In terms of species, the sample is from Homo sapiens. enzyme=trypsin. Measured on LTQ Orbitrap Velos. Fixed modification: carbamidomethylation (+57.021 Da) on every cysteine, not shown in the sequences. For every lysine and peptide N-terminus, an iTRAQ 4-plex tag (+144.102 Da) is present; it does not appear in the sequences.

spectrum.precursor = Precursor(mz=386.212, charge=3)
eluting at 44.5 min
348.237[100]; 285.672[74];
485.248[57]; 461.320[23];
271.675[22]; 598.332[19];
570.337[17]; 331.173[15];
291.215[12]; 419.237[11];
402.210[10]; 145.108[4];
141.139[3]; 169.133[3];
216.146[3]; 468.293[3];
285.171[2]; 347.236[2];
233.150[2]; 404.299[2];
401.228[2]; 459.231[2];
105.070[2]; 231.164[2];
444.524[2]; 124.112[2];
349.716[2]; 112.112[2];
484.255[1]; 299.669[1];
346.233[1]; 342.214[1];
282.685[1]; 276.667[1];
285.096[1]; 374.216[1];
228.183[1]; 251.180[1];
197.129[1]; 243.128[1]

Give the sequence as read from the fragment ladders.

Precursor neutral mass is 1155.614 Da (m/z 386.212, charge state 3+).

y ladder as read from the C-terminus, with water plus a proton (19.018) as the base:
y1 291.215: +272.197 = K(+144.10)
y2 348.237: +57.022 = G
y3 461.320: +113.083 = L/I
MH+ exceeds the last y ion by 695.30, corresponding to an unresolved gap

b ladder (N-terminus first), start = proton (1.007):
b1 216.146: +215.139 = A with the terminal +144.10
b2 331.173: +115.027 = D
b3 402.210: +71.037 = A

From b 402.210, y 461.320 and the neutral mass: 294.10 = a gap (could be F + M(+15.99), or M + Y, in either order)

What the steps support is ADA[gap 294.10]LGK; they leave the rest open. Each L may be isoleucine.

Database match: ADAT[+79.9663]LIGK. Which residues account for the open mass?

T[+79.9663]L weighs 294.098, for the gap of 294.10.
The whole peptide comes to 1155.614 Da, against 1155.614 measured.

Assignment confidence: 99%
What each peak is:
cleaved tag: 145.108
b1: 216.146
y3^2+: 231.164
y1: 291.215
b2: 331.173
y2: 348.237
a3: 374.216
b3: 402.210
y3: 461.320
b4-H3PO4: 485.248
b5-H3PO4: 598.332